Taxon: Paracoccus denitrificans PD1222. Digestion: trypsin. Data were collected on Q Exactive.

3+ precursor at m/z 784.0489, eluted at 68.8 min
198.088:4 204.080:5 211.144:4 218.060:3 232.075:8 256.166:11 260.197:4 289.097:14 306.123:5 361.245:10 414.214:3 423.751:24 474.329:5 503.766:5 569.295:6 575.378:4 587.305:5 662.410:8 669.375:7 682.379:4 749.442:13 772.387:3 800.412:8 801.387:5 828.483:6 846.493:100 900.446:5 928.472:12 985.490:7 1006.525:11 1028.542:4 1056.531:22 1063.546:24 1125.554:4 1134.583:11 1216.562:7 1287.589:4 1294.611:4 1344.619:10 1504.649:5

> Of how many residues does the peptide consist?
It contains 22 residues.

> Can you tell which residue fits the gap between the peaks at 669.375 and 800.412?
The peaks are 131.037 apart, matching methionine (M) with residue mass 131.040.

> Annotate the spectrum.
260.197: y2 +LK, 361.245: y3 +T, 474.329: y4 +L, 575.378: y5 +T, 662.410: y6 +S, 749.442: y7 +S, 846.493: y8 +P, 423.751: y8^2+, 1006.525: y9 +C(+57.02), 503.766: y9^2+, 1063.546: y10 +G, 1134.583: y11 +A, 1294.611: y12 +C(+57.02), 256.166: b3 +GVV, 669.375: b6 +YLH, 800.412: b7 +M, 928.472: b8 +Q, 985.490: b9 +G, 1056.531: b10 +A, 1216.562: b11 +C(+57.02), 1287.589: b12 +A, 1344.619: b13 +G, 1504.649: b14 +C(+57.02), 828.483: y8-18, 1028.542: a10, 204.080: internal-AC(+57.02)-28, 218.060: internal-GC(+57.02), 232.075: internal-AC(+57.02), 289.097: internal-GAC(+57.02), 414.214: internal-YLH, 587.305: internal-PSSTLT

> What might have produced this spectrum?
GVVYLHMQGAC(+57.02)AGC(+57.02)PSSTLTLK
Match probability: 99%

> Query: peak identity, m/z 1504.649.
The peak at m/z 1504.649 is the ion b14, which here means the first 14 residues (GVVYLHMQGACAGC), charge 1+.

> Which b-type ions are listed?
b3, b6, b7, b8, b9, b10, b11, b12, b13 and b14.

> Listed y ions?
y2, y3, y4, y5, y6, y7, y8, y9, y10, y11 and y12.